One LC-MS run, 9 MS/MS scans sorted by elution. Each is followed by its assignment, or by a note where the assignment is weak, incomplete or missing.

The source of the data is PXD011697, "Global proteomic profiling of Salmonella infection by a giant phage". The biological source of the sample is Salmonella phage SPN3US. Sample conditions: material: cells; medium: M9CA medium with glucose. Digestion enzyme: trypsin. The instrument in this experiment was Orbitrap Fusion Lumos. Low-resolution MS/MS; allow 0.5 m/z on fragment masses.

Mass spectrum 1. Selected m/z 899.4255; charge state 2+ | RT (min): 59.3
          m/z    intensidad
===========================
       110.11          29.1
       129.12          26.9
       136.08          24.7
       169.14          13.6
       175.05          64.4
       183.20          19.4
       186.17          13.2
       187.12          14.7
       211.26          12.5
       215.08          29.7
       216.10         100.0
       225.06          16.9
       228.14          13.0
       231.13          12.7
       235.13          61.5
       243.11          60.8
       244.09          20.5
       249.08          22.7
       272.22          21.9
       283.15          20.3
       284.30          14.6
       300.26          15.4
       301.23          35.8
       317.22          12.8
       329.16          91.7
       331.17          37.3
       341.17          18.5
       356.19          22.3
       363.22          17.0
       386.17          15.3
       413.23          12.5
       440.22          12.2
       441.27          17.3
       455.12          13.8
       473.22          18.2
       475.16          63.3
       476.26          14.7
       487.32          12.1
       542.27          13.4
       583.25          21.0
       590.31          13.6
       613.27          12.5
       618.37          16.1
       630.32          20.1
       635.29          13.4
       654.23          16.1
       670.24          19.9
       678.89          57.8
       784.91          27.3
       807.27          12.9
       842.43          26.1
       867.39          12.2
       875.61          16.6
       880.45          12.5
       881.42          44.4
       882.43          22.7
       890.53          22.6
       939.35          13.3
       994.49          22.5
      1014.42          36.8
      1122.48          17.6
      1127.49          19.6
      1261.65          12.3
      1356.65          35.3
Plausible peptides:
- (ac)-AEIEGEIGDSHMGLAAR (moderate, 75%)
Peaks accounted for:
- 110.11: imm H
- 175.05: y1
- 215.08: a2
- 225.06: b2-H2O
- 228.14: y2-H2O
- 243.11: b2
- 300.26: y3-NH3
- 317.22: y3
- 356.19: b3
- 413.23: y4-NH3
- 487.32: y5
- 542.27: b5
- 618.37: y6
- 842.43: y8
- 890.53: prec-H2O²⁺
- 1014.42: y10
- 1127.49: y11

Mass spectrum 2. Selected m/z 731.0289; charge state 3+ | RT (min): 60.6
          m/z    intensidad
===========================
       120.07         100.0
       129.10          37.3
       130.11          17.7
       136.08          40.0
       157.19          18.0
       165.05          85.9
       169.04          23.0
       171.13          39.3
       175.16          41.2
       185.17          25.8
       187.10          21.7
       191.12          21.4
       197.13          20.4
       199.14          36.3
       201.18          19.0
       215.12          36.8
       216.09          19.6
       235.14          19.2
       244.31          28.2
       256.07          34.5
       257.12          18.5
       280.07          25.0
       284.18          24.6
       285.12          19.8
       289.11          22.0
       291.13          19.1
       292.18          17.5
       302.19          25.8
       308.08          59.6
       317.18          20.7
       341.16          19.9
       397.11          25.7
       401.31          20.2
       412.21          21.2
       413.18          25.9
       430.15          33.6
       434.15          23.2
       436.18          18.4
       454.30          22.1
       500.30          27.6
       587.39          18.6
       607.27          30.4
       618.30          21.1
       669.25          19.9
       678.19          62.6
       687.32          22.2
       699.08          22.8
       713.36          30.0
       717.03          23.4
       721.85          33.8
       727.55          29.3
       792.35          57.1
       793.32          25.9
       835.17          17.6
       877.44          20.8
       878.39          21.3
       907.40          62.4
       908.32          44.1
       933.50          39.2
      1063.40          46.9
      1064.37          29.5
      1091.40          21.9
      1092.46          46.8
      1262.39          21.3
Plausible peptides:
- FC(cam)QSTIVYQGVDGKGEVFR isolated at M+1 (very high, 99%)
Chemical formula: C97H148N26O30S; Cleavages seen: 10 of 18; Protein match: Putative thymidylate kinase (SPN3US_0100, G5DEJ3); Taxon: Salmonella phage; Residues the ladder does not order: F1-C2, S4-I6, G10-V11, G13-K14, G15-F18
Peaks accounted for:
- 120.07: imm F
- 136.08: imm Y
- 175.16: y1
- 280.07: a2
- 308.08: b2
- 436.18: b3
- 454.30: y8²⁺
- 500.30: b8²⁺
- 587.39: y11-H2O²⁺
- 607.27: y5
- 678.19: y12²⁺
- 727.55: y13²⁺
- 792.35: y7
- 793.32: y7 isotope
- 878.39: y16²⁺
- 907.40: y8
- 908.32: y8 isotope
- 1063.40: y10
- 1064.37: y10 isotope

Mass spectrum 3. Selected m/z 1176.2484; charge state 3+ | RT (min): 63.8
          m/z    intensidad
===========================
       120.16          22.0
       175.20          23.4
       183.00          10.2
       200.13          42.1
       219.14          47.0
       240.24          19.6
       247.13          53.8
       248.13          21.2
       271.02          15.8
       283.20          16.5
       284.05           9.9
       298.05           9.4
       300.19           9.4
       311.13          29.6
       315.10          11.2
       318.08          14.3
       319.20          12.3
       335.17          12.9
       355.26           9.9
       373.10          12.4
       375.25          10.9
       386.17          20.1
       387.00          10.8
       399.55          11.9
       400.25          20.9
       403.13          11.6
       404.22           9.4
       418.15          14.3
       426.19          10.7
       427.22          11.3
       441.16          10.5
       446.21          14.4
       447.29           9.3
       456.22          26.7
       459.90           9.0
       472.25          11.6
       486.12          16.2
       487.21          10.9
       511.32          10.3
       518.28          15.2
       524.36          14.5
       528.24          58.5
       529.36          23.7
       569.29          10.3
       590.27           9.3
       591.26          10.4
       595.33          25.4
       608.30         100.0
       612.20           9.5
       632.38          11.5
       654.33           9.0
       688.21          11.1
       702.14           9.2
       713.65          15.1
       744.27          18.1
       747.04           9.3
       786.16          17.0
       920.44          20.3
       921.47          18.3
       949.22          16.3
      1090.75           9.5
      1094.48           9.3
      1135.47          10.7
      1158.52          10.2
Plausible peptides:
- FVAQADPAAYPGGVVNAPIDPDKHFSDTDKPQR isolated at M+3 (high, 85%)
Chemical formula: C157H235N43O50; Cleavages seen: 9 of 32; Protein match: Putative virion structural protein 7 (SPN3US_0064, G5DEF7); Taxon: Salmonella phage; Residues the ladder does not order: F1-V2, A5-D6, P7-V14, V15-D27, T28-D29, P31-Q32
Peaks accounted for:
- 120.16: imm F
- 175.20: y1
- 219.14: a2
- 247.13: b2
- 300.19: b3-H2O
- 318.08: b3
- 400.25: y3
- 446.21: b4
- 511.32: y4-NH3
- 528.24: y4
- 529.36: y4 isotope
- 632.38: b6
- 744.27: y6
- 1090.75: y19²⁺

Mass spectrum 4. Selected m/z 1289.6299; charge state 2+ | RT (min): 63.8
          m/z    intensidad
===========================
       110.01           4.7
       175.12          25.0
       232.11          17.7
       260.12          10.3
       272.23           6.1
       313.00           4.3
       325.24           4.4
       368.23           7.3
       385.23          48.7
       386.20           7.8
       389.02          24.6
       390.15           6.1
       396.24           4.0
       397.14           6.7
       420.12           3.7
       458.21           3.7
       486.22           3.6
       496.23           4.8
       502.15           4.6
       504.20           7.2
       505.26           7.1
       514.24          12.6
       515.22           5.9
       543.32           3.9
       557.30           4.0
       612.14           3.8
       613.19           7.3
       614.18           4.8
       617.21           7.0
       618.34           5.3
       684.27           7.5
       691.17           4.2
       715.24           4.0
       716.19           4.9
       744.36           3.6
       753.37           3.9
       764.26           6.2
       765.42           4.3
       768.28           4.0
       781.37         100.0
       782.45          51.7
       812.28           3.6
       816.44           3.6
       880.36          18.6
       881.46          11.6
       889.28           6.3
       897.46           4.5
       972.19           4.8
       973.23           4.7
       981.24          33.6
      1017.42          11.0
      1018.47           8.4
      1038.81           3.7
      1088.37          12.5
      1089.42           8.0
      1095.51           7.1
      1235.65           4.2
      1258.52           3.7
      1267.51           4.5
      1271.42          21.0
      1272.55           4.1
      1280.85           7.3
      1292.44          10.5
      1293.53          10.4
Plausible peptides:
- C(cam)VELDGQSGTTHGFAHVPAVEPLR isolated at M+1 (very high, 99%)
Chemical formula: C111H173N33O36S; Cleavages seen: 18 of 23; Residues the ladder does not order: C1-V2, G6-S8, P22-L23
Peaks accounted for:
- 110.01: imm H
- 175.12: y1
- 232.11: a2
- 260.12: b2
- 368.23: y3-NH3
- 385.23: y3
- 386.20: y3 isotope
- 389.02: b3
- 390.15: b3 isotope
- 496.23: y4-H2O
- 502.15: b4
- 514.24: y4
- 515.22: y4 isotope
- 613.19: y5
- 617.21: b5
- 684.27: y6
- 715.24: y13²⁺
- 764.26: y7-NH3
- 781.37: y7
- 782.45: y7 isotope
- 816.44: y15²⁺
- 880.36: y8
- 881.46: y8 isotope
- 889.28: b8
- 981.24: y19²⁺
- 1017.42: y9
- 1018.47: y9 isotope
- 1088.37: y10
- 1089.42: y10 isotope
- 1235.65: y11
- 1267.51: b12-H2O
- 1292.44: y12
- 1293.53: y12 isotope

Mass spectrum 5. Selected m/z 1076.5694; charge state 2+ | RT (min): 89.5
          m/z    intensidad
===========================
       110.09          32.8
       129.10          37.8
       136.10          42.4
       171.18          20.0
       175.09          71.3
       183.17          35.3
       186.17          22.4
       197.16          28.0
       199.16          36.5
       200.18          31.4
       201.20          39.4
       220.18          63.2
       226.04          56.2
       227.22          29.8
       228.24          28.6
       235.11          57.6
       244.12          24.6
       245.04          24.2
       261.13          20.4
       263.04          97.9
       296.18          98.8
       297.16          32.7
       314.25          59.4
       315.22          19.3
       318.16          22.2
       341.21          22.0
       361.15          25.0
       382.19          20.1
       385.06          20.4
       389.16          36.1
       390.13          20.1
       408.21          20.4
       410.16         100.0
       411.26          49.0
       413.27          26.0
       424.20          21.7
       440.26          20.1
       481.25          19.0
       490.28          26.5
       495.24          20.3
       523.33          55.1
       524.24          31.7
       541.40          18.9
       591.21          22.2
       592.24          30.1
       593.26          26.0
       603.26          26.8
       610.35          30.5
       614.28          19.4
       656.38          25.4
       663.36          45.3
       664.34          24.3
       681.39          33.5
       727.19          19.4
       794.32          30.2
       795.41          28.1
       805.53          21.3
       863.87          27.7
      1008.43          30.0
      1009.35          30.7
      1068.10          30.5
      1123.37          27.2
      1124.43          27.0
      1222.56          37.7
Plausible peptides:
- (+26)-VHFISALHGSGVGNLFESVR (low, 40%)
Peaks accounted for:
- 110.09: imm H
- 175.09: y1
- 235.11: a2
- 263.04: b2
- 361.15: y3
- 382.19: a3
- 410.16: b3
- 490.28: y4
- 495.24: a4
- 523.33: b4
- 592.24: b5-H2O
- 610.35: b5
- 663.36: b6-H2O
- 664.34: b6-H2O isotope
- 681.39: b6
- 794.32: b7

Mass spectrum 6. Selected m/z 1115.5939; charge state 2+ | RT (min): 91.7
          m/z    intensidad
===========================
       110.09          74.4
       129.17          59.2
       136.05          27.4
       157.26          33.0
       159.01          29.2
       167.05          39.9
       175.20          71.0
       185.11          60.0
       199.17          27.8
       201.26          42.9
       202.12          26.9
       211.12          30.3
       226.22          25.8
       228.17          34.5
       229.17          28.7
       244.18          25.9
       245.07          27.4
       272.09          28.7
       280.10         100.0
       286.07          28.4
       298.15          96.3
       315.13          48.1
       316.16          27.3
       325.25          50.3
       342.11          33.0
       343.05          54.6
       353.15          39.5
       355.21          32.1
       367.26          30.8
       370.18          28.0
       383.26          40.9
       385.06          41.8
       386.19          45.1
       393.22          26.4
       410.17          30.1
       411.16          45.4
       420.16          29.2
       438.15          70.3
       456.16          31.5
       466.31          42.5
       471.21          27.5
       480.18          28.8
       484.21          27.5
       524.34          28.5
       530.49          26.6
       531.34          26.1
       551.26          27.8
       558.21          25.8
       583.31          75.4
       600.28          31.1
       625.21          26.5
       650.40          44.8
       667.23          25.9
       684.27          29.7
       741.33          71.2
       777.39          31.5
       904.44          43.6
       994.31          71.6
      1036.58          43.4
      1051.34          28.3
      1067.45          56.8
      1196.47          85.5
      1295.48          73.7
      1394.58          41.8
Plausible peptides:
- ASPSLLD(-h2o)GIVVEYYGTPTPLR (moderate, 65%)
- ASPS(-h2o)LLDGIVVEYYGTPTPLR (very low, 15%)
Same sequence; the site is what is uncertain.
Peaks accounted for, assuming the first:
- 136.05: imm Y
- 159.01: b2
- 175.20: y1
- 228.17: a3
- 343.05: b4
- 385.06: y3
- 438.15: b5-H2O
- 456.16: b5
- 551.26: b6-H2O
- 583.31: y5
- 667.23: y6-NH3
- 684.27: y6
- 741.33: y7
- 904.44: y8
- 1036.58: y19²⁺
- 1067.45: y9
- 1196.47: y10
- 1295.48: y11
- 1394.58: y12

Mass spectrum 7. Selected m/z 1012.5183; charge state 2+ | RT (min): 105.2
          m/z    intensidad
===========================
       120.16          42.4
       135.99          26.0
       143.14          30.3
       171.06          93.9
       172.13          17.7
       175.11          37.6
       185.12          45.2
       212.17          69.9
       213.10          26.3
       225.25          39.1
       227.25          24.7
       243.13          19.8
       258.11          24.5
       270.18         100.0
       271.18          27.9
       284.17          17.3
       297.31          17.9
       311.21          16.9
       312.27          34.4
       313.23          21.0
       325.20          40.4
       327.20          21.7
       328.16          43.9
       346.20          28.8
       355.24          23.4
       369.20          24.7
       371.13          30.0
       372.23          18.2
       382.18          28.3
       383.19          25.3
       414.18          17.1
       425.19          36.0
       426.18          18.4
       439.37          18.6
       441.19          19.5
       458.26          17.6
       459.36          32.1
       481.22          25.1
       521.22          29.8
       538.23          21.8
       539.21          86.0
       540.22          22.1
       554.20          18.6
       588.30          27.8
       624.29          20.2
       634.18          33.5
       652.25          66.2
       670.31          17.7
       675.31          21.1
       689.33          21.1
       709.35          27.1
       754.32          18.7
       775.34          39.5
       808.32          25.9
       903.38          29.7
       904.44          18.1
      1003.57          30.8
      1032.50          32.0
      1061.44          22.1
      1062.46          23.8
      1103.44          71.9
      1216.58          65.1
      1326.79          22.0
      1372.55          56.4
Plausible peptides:
- (+26)-EGDPNIGVIAETLTELGNR (high, 90%)
Precursor mass error: -0.1 ppm; Cleavages seen: 13 of 18; Residues the ladder does not order: E1-D3, E11-L13, G17-N18
Peaks accounted for:
- 175.11: y1
- 185.12: a2
- 328.16: b3
- 346.20: y3
- 425.19: b4
- 441.19: y4-H2O
- 459.36: y4
- 521.22: b5-H2O
- 539.21: b5
- 540.22: b5 isotope
- 588.30: y5
- 624.29: a6
- 634.18: b6-H2O
- 652.25: b6
- 689.33: y6
- 709.35: b7
- 808.32: b8
- 903.38: y8 or b9-H2O
- 1003.57: prec-H2O²⁺
- 1032.50: y9
- 1103.44: y10
- 1216.58: y11
- 1372.55: y13

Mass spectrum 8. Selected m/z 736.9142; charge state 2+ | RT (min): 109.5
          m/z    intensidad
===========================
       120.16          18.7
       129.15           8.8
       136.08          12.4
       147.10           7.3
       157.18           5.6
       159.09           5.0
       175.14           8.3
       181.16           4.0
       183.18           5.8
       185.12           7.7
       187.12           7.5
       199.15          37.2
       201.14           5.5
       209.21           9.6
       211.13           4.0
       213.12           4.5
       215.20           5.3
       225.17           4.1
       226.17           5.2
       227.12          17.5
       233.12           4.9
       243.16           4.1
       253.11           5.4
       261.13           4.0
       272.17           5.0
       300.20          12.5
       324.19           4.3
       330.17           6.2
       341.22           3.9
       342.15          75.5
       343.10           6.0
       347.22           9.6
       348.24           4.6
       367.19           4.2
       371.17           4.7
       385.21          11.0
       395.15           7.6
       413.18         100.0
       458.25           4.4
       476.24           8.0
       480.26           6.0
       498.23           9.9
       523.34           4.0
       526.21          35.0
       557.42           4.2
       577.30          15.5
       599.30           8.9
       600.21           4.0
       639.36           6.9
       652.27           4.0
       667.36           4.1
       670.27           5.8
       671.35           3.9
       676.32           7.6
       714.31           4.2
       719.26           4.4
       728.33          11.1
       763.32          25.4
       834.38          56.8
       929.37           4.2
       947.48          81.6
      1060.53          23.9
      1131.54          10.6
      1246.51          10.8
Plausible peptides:
- (ac)-ALDAIIASVTESLK (high, 85%)
Chemical formula: C65H113N15O23; Precursor mass error: +0.3 ppm; Cleavages seen: 11 of 13; Residues the ladder does not order: A1-L2, S12-L13
Peaks accounted for:
- 129.15: y1-H2O
- 147.10: y1
- 199.15: a2
- 209.21: b2-H2O
- 227.12: b2
- 243.16: y2-NH3
- 324.19: b3-H2O
- 330.17: y3-NH3
- 342.15: b3
- 347.22: y3
- 385.21: a4
- 395.15: b4-H2O
- 413.18: b4
- 458.25: y4-H2O
- 476.24: y4
- 498.23: a5
- 526.21: b5
- 577.30: y5
- 639.36: b6
- 676.32: y6
- 763.32: y7
- 834.38: y8
- 947.48: y9
- 1060.53: y10
- 1131.54: y11
- 1246.51: y12

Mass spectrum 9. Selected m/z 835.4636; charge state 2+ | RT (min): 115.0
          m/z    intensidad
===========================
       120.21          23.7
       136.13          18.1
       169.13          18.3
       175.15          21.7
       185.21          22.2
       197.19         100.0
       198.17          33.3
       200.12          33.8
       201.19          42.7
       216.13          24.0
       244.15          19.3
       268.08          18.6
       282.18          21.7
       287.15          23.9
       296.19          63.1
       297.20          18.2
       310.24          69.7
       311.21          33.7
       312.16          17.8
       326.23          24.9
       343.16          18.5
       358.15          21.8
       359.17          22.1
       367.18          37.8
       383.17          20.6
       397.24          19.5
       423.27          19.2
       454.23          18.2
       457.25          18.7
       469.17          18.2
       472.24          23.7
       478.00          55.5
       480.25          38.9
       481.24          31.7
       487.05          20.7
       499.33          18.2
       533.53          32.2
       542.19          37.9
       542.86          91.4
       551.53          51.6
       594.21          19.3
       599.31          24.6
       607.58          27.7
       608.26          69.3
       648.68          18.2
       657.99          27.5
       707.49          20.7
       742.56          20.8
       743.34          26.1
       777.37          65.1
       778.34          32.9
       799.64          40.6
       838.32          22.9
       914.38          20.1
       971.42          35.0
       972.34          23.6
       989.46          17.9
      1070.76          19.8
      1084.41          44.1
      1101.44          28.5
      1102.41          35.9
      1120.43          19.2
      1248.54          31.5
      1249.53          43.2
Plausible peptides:
- (+26)-IGIIGAMEEEVTLLR (low, 40%)
Peaks accounted for:
- 169.13: a2
- 175.15: y1
- 197.19: b2
- 282.18: a3
- 310.24: b3
- 383.17: y3-H2O
- 423.27: b4
- 480.25: b5
- 551.53: b6